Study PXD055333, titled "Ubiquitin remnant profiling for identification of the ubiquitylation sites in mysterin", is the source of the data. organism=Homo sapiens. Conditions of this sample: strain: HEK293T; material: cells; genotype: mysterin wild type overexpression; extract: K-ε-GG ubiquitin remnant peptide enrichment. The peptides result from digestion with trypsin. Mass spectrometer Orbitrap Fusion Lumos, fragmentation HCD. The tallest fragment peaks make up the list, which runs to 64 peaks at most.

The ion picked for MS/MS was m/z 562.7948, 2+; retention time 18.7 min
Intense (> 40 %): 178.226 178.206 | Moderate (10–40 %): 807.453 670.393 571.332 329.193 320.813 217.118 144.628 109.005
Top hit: TESHVK(gg)PGR (confidence 0.99)
Elemental formula: C46H77N17O16; Calculated mass: 1123.5734 Da; Error: +1.4 ppm; Bond coverage: 4 of 8; Stretches of unproven order: T1-S3, P7-R9
Explained peaks:
y3: 329.193
y4: 571.332
y5: 670.393
y6: 807.453